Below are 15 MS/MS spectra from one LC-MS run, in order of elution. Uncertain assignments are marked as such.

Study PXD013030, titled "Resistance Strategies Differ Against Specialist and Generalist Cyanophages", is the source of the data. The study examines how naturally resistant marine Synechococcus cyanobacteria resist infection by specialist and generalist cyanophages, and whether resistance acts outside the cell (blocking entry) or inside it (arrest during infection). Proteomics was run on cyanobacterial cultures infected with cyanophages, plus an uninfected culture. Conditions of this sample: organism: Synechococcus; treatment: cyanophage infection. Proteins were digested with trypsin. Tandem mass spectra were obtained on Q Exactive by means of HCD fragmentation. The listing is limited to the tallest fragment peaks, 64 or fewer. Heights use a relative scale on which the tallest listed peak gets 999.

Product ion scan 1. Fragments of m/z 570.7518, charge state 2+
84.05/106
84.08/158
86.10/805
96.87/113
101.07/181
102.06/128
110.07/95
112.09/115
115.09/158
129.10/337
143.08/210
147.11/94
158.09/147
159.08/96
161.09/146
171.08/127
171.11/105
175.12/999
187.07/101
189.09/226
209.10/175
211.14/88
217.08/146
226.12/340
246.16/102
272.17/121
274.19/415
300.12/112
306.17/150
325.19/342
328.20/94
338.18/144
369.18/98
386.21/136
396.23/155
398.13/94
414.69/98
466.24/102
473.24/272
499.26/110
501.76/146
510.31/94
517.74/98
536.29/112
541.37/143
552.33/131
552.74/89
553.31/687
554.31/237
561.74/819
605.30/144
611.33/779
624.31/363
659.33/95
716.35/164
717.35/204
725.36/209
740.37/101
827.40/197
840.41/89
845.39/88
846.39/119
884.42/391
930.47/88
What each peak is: {"y(1) +R": 175.12, "y(2) +Y": 338.18, "y(3) +Q": 466.24, "y(5) +GT": 624.31, "y(6) +T": 725.36, "b(2) +Q(deam)G": 187.07, "y(1)-17": 158.09, "a(1)": 102.06, "a(2)": 159.08, "precursor-18(2+)": 561.74, "imm. Q-17": 84.05, "imm. Q": 101.07, "imm. R-17": 112.09}
Plausible peptides:
  Q(deam)GNDTGTQYR [70%]
  QGN(deam)DTGTQYR [25%]
Precursor neutral mass: 1139.489 Da

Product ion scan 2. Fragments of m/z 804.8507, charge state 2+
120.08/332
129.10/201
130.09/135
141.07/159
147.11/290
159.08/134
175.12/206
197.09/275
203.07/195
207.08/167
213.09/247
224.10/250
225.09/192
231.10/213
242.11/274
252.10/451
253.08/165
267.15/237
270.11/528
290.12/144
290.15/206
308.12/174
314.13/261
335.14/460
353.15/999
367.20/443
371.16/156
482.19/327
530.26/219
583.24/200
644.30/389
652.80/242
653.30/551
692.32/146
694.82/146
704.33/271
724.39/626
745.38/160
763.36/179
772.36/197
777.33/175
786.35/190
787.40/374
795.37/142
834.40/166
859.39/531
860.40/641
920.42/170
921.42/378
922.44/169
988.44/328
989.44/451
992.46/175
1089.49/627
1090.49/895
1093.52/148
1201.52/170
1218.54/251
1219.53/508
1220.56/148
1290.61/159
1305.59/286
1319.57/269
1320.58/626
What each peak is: {"y(1) +K": 147.11, "y(6)": 692.32, "y(7) +A": 763.36, "y(8) +A": 834.40, "y(9) +S": 921.42, "y(10) +A": 992.46, "y(11) +T": 1093.52, "y(13) +PD": 1305.59, "y(13)(2+)": 653.30, "b(2) +SD": 203.07, "b(11)": 988.44, "y(1)-18": 129.10, "y(1)-17": 130.09, "y(14)-18(2+)": 694.82}
Plausible peptides:
  SDTPDTASAAAQ(deam)EDTK [90%]
Intensity explained: 17%
Precursor neutral mass: 1607.687 Da

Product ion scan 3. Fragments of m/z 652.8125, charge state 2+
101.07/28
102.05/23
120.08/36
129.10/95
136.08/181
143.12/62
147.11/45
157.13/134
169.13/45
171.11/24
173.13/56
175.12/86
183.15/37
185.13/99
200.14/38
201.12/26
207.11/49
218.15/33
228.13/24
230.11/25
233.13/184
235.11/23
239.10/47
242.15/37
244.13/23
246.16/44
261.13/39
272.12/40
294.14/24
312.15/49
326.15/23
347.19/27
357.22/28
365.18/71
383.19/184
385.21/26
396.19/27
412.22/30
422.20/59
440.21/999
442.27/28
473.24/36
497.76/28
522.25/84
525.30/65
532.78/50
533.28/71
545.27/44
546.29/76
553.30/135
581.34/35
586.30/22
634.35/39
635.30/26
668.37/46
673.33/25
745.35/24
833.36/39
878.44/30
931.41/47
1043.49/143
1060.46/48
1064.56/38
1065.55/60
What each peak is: {"y(1) +R": 175.12, "y(2) +A": 246.16, "y(5) +PQD": 586.30, "y(6) +S": 673.33, "y(7) +C(cam)": 833.36, "y(9) +PL": 1043.49, "y(9)(2+)": 522.25, "b(2) +M(ox)I": 261.13, "a(2)": 233.13, "imm. Q": 101.07}
Plausible peptides:
  M(ox)IPLC(cam)SPQDAR at M+1 [80%]
Precursor neutral mass: 1303.610 Da (M+1 peak)

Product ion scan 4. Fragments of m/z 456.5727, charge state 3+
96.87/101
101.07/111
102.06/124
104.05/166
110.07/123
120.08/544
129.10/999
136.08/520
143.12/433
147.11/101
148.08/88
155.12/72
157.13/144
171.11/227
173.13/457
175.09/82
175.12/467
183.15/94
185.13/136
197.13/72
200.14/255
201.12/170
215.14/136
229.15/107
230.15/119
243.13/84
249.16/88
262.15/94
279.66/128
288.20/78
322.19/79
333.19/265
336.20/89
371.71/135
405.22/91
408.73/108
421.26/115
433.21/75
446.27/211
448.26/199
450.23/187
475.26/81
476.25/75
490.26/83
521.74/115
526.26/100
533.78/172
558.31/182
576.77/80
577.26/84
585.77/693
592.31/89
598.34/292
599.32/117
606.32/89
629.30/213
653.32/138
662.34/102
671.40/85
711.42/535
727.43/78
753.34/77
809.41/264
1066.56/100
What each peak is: {"y(1) +R": 175.12, "y(6)": 809.41, "y(6)(2+)": 405.22, "y(8)(2+) +GL": 490.26, "y(9) +S": 1066.56, "y(9)(2+)": 533.78, "b(2) +VA": 171.11, "a(2)": 143.12, "imm. M": 104.05, "imm. Y": 136.08}
Plausible peptides:
  VAMSGLN(deam)DLYKR [50%]
Precursor neutral mass: 1366.696 Da

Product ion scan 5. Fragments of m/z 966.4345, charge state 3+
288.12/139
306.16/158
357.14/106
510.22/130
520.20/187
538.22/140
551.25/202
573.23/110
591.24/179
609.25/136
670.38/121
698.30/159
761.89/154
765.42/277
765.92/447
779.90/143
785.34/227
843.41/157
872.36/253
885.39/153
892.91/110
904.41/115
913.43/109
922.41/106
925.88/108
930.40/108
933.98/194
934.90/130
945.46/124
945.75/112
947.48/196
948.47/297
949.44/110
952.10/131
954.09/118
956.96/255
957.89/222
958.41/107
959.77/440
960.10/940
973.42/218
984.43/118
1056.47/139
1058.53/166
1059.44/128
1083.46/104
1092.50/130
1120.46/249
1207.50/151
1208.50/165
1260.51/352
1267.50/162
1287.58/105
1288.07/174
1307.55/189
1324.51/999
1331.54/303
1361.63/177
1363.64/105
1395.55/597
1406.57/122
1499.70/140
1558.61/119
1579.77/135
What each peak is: {"y(12)": 1363.64, "b(9)": 930.40, "b(10) +E": 1059.44, "b(13) +FAE": 1406.57, "b(7)-17(2+)": 357.14, "b(12)-17": 1260.51}
Plausible peptides:
  QDRDSGAEAEFAEQSSESKEH(ox)AGLFR [30%]
Precursor neutral mass: 2896.282 Da

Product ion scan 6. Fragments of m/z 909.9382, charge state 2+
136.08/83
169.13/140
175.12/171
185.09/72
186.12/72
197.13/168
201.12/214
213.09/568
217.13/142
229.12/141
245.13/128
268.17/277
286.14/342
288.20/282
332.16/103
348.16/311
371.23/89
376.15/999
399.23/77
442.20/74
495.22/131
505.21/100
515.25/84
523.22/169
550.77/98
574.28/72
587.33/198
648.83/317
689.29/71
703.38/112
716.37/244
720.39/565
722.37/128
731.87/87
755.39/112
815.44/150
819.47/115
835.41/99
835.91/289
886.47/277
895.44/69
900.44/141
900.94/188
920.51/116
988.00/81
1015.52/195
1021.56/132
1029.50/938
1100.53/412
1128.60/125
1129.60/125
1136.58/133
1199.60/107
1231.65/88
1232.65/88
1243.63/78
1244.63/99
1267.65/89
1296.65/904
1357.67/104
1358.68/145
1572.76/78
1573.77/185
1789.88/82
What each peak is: {"y(1) +R": 175.12, "y(2) +I": 288.20, "y(6)": 703.38, "y(9) +PND": 1029.50, "y(9)(2+)": 515.25, "y(10) +A": 1100.53, "y(10)(2+)": 550.77, "y(11) +V": 1199.60, "y(12) +P": 1296.65, "y(12)(2+)": 648.83, "y(13)(2+) +F": 722.37, "b(2) +(+26)-EG": 213.09, "b(3) +Y": 376.15, "b(4) +F": 523.22, "b(4)-18": 505.21, "a(2)": 185.09, "a(3)": 348.16, "a(4)": 495.22, "precursor-18(2+)": 900.94, "int(PV-28)": 169.13, "int(PV)": 197.13, "int(DI-28)": 201.12, "int(FP-28)": 217.13, "int(DI)": 229.12, "int(FP)": 245.13, "int(PVA)": 268.17, "imm. Y": 136.08}
Plausible peptides:
  (+26)-EGYFPVAPNDTAQDIR [90%]
Intensity explained: 59%
Precursor neutral mass: 1817.862 Da

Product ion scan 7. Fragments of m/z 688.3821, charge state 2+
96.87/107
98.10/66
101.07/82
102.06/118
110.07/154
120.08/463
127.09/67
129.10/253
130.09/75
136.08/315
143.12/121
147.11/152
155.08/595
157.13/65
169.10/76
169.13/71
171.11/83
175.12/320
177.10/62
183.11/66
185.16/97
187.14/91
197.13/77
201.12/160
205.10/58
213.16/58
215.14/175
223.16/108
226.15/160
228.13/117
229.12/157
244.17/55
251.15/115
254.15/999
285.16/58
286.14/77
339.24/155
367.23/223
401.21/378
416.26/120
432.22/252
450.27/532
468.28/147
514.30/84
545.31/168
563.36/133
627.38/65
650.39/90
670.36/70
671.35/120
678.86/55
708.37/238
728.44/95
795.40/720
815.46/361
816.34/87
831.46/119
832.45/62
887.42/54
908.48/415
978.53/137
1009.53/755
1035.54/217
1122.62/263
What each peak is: {"y(1) +R": 175.12, "y(4) +GAE": 432.22, "y(5) +L": 545.31, "y(6) +Y": 708.37, "y(7) +S": 795.40, "y(8) +L": 908.48, "y(9) +T": 1009.53, "y(10) +I": 1122.62, "b(2) +(+26)-AG": 155.08, "b(3) +V": 254.15, "b(4) +I": 367.23, "b(5) +T": 468.28, "b(8) +LSY": 831.46, "b(5)-18": 450.27, "b(6)-18": 563.36, "b(7)-18": 650.39, "a(2)": 127.09, "a(3)": 226.15, "a(4)": 339.24, "int(LG-28)": 143.12, "int(LG)": 171.11, "int(LS-18)": 183.11, "int(VI-28)": 185.16, "int(IT-28)": 187.14, "int(IT-18)": 197.13, "int(LS)": 201.12, "int(VI)": 213.16, "int(IT)": 215.14, "imm. E": 102.06, "imm. Y": 136.08}
Plausible peptides:
  (+26)-AGVITLSYLGAER [90%]
Intensity explained: 64%
Precursor neutral mass: 1374.750 Da

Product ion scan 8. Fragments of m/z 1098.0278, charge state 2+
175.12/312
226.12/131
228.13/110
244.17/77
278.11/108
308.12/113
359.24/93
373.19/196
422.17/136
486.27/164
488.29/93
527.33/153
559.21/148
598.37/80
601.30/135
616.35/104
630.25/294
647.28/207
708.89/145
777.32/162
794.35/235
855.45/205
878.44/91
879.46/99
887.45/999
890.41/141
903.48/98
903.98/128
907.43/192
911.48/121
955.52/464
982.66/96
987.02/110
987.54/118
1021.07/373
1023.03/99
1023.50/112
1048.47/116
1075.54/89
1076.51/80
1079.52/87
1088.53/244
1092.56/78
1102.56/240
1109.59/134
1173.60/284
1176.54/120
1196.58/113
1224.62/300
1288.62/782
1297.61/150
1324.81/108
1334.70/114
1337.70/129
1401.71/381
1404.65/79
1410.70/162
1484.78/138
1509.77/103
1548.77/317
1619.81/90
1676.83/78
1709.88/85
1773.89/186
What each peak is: {"y(1) +R": 175.12, "y(3) +AL": 359.24, "y(4) +E": 488.29, "y(5) +Q": 616.35, "y(8) +PEL": 955.52, "y(9) +M(ox)": 1102.56, "y(10) +A": 1173.60, "y(11) +N(deam)": 1288.62, "y(12) +I": 1401.71, "y(13) +F": 1548.77, "y(14) +A": 1619.81, "y(15) +G": 1676.83, "y(16) +P": 1773.89, "y(16)(2+)": 887.45, "b(3) +SGY": 308.12, "b(4) +N": 422.17, "b(7) +PGA": 647.28, "b(8) +F": 794.35, "b(9) +I": 907.43, "y(10)-64": 1109.59, "y(11)-64": 1224.62, "y(12)-64": 1337.70, "y(13)-64": 1484.78, "y(16)-64": 1709.88, "y(16)-64(2+)": 855.45, "y(16)-18(2+)": 878.44, "b(6)-17": 559.21, "b(7)-17": 630.25, "b(8)-17": 777.32, "b(9)-17": 890.41, "b(12)-64": 1176.54, "int(PGA)": 226.12, "int(YN)": 278.11, "int(PGAF)": 373.19, "int(PGAFI)": 486.27, "int(PGAFIN(deam))": 601.30}
Plausible peptides:
  SGYNPGAFIN(deam)AM(ox)PELQEALR [99%]
Intensity explained: 70%
Precursor neutral mass: 2194.041 Da

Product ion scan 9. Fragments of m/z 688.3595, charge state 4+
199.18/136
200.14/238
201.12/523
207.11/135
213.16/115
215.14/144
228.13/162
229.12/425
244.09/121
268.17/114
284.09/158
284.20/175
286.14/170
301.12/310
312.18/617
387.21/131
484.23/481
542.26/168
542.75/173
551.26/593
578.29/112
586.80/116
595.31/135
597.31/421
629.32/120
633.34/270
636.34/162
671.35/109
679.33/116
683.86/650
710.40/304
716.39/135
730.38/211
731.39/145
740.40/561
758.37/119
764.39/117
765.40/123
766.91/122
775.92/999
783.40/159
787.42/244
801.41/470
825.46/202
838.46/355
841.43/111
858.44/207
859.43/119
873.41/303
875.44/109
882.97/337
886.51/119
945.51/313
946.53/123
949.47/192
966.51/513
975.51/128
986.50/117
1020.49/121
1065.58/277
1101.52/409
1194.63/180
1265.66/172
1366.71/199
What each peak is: {"y(2) +HR": 312.18, "y(4) +GD": 484.23, "y(5) +L": 597.31, "y(6) +L": 710.40, "y(7) +Q": 838.46, "y(8) +Q": 966.51, "y(9) +V": 1065.58, "y(10) +E": 1194.63, "y(11) +A": 1265.66, "y(11)(2+)": 633.34, "y(12) +T": 1366.71, "y(12)(2+)": 683.86, "y(13)(2+) +L": 740.40, "y(14)(2+) +A": 775.92, "y(15)(2+) +V": 825.46, "y(16)(2+) +D": 882.97, "y(18)(2+) +GQ": 975.51, "b(2) +(cam)-VE": 286.14, "b(5) +TKN": 629.32, "b(6) +T": 730.38, "b(7) +A": 801.41, "b(8) +G": 858.44, "b(9) +Q": 986.50, "b(10) +D": 1101.52, "b(10)(2+)": 551.26, "b(24)(3+)": 859.43, "y(8)-17": 949.47, "y(13)-18(2+)": 731.39, "y(14)-18(2+)": 766.91, "b(7)-18": 783.40, "b(10)-18(2+)": 542.26, "b(10)-17(2+)": 542.75, "int(VQ-28)": 200.14, "int(EV-28)": 201.12, "int(LT)": 215.14, "int(VQ)": 228.13, "int(EV)": 229.12, "int(QD)": 244.09, "int(VAL)": 284.20, "int(GQD)": 301.12}
Plausible peptides:
  (cam)-VETKNTAGQDVALTAEVQQLLGDHR [35%]
  VETK(cam)NTAGQDVALTAEVQQLLGDHR [25%]
  VE(cam)TKNTAGQDVALTAEVQQLLGDHR [5%]
Precursor neutral mass: 2749.409 Da

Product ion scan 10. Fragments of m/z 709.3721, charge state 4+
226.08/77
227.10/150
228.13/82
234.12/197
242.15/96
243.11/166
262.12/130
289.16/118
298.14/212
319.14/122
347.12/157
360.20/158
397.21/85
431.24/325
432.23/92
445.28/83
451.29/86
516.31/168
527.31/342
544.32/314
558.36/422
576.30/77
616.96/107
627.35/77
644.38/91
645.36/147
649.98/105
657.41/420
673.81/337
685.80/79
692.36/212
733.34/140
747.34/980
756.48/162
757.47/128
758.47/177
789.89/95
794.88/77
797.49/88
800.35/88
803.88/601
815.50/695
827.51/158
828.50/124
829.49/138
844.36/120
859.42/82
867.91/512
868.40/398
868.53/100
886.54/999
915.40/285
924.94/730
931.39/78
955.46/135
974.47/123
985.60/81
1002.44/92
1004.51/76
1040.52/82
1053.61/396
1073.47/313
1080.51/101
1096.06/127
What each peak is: {"y(6)": 558.36, "y(9) +GTV": 815.50, "y(10) +A": 886.54, "y(11) +V": 985.60, "b(11)(2+)": 673.81, "b(12)(2+) +F": 747.34, "b(13)(2+) +I": 803.88, "b(14)(2+) +Q": 867.91, "b(15)(2+) +N": 924.94, "b(15)(3+)": 616.96, "b(16)(2+) +V": 974.47, "b(16)(3+)": 649.98, "y(9)-18": 797.49, "y(10)-18": 868.53, "b(13)-18(2+)": 794.88, "b(19)-17(2+)": 1080.51, "int(VAG)": 228.13, "int(IQ)": 242.15, "int(QN)": 243.11}
Plausible peptides:
  LKEEERSESEEFIQNVAGTVGLAAVK at M+1 [90%]
Intensity explained: 47%
Precursor neutral mass: 2833.459 Da (M+1 peak)

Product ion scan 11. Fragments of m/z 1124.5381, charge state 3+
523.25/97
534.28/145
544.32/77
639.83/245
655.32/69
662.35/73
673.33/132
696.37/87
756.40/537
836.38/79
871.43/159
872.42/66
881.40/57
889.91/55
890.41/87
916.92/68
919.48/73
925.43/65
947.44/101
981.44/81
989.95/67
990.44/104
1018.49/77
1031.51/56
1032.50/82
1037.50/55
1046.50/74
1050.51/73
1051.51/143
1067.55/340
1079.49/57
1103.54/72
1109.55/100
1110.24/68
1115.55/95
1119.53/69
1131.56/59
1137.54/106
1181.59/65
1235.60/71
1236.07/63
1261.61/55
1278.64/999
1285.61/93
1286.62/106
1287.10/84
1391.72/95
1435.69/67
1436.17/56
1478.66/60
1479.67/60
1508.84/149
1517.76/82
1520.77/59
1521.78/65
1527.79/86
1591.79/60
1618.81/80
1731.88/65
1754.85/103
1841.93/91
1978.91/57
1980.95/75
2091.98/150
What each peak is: {"y(5)": 544.32, "y(7) +PD": 756.40, "y(8) +D": 871.43, "y(10) +PV": 1067.55, "y(10)(2+)": 534.28, "y(11) +N": 1181.59, "y(12) +P": 1278.64, "y(12)(2+)": 639.83, "y(13) +L": 1391.72, "y(13)(2+)": 696.37, "y(14) +E": 1520.77, "y(15) +A": 1591.79, "y(28)(2+)": 1436.17, "b(6)": 655.32, "b(9) +FTF": 1050.51, "b(10) +S": 1137.54, "b(13) +PED": 1478.66, "b(17)(2+)": 889.91, "b(18)(2+) +A": 925.43, "b(19) +E": 1978.91, "b(19)(2+)": 989.95, "b(20) +L": 2091.98, "b(20)(2+)": 1046.50, "y(12)-17": 1261.61, "b(9)-18": 1032.50, "b(10)-18": 1119.53, "b(12)-18(2+)": 673.33, "b(20)-18(2+)": 1037.50, "int(PNPVD)": 523.25, "b(17)(2+) 13C": 890.41, "b(19)(2+) 13C": 990.44, "b(9) 13C": 1051.51, "b(13) 13C": 1479.67, "y(14) 13C": 1521.78}
Plausible peptides:
  FDHVGVFTFSPEDGTAAAELPNPVDPDVAQAR at M+2 [90%]
Intensity explained: 66%
Precursor neutral mass: 3370.592 Da (M+2 peak)

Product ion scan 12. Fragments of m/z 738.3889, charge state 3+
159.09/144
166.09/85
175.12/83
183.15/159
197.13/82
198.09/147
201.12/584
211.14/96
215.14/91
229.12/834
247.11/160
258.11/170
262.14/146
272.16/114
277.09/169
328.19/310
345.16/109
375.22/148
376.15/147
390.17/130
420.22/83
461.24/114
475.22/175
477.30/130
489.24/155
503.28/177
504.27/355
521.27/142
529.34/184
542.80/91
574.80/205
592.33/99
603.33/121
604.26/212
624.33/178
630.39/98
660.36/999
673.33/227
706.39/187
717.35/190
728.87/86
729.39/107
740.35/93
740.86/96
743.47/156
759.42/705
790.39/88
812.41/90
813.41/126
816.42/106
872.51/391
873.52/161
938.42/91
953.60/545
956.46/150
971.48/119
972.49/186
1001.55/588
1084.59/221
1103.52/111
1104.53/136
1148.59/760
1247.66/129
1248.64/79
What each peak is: {"y(5)": 529.34, "y(6) +T": 630.39, "y(7) +L": 743.47, "y(9) +PL": 953.60, "y(9)(2+)": 477.30, "b(3) +ADA": 258.11, "imm. W": 159.09}
Plausible peptides:
  ADAIC(cam)LGEDWQPLLTPALTK at M+1 [75%]
Precursor neutral mass: 2212.145 Da (M+1 peak)

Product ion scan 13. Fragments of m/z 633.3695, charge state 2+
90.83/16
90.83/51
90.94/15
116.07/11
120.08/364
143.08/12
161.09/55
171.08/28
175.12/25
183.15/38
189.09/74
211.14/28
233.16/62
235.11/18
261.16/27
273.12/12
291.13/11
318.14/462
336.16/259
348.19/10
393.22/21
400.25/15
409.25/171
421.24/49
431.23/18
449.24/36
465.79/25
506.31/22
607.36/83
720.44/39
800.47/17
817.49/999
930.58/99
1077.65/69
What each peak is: {"y(1) +R": 175.12, "y(3) +FA": 393.22, "y(4) +L": 506.31, "y(5) +T": 607.36, "y(6) +I": 720.44, "y(7) +P": 817.49, "y(7)(2+)": 409.25, "y(8) +L": 930.58, "y(8)(2+)": 465.79, "y(9) +F": 1077.65, "b(2) +TS": 189.09, "b(3) +F": 336.16, "b(4) +L": 449.24, "y(7)-17": 800.47, "y(7)-18(2+)": 400.25, "b(2)-18": 171.08, "b(3)-18": 318.14, "b(4)-18": 431.23, "a(2)": 161.09, "a(4)": 421.24, "int(LP-28)": 183.15, "int(LP)": 211.14, "int(FL-28)": 233.16, "int(SF)": 235.11, "int(FL)": 261.16, "int(SFL)": 348.19, "imm. F": 120.08}
Plausible peptides:
  TSFLPITLFAR [99%]
Intensity explained: 96%
Precursor neutral mass: 1264.724 Da

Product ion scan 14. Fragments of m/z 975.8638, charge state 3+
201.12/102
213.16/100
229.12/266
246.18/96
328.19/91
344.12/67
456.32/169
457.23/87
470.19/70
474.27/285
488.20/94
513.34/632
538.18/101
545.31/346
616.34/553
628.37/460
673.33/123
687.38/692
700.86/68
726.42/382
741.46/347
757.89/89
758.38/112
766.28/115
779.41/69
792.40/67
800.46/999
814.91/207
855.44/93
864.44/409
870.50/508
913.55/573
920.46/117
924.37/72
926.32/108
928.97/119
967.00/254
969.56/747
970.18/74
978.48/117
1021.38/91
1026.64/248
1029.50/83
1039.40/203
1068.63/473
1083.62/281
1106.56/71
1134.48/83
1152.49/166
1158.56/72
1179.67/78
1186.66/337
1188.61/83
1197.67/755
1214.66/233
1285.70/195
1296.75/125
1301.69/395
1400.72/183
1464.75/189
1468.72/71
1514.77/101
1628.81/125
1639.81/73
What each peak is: {"y(2) +VK": 246.18, "y(4) +PI": 456.32, "y(5) +G": 513.34, "y(6) +D": 628.37, "y(7) +L": 741.46, "y(8) +E": 870.50, "y(9) +V": 969.56, "y(10) +V": 1068.63, "y(11) +E": 1197.67, "y(12) +V": 1296.75, "b(2) +VL": 213.16, "b(4) +DE": 457.23, "b(6) +LR": 726.42, "b(9) +PFL": 1083.62, "b(10) +M": 1214.66, "b(11) +A": 1285.70, "b(12) +D": 1400.72, "b(12)(2+)": 700.86, "b(14) +GG": 1514.77, "b(14)(2+)": 757.89, "b(15) +N": 1628.81, "b(15)(2+)": 814.91, "b(16)(2+) +V": 864.44, "b(17)(2+) +E": 928.97, "y(11)-18": 1179.67, "b(16)-18(2+)": 855.44, "b(17)-17(2+)": 920.46, "a(10)": 1186.66, "int(LD-28)": 201.12, "int(LD)": 229.12, "int(DGGN)": 344.12}
Plausible peptides:
  VLDELRPFLMADGGNVEVVELDGPIVK at M+1 [90%]
Intensity explained: 54%
Precursor neutral mass: 2924.570 Da (M+1 peak)

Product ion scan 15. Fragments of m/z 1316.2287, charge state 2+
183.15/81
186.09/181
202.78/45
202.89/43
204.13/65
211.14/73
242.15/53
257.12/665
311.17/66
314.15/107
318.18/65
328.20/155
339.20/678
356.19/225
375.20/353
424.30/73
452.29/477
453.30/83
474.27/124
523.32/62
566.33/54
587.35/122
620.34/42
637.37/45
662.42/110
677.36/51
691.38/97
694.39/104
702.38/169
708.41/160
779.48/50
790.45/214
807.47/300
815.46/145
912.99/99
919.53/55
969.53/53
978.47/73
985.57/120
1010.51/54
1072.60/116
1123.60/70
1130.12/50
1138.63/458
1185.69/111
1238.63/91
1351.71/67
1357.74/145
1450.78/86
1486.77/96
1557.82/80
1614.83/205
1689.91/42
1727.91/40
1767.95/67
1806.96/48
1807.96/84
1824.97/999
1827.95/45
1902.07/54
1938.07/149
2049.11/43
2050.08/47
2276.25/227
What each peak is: nothing assigned
Plausible peptides: unidentified
Precursor neutral mass: 2630.443 Da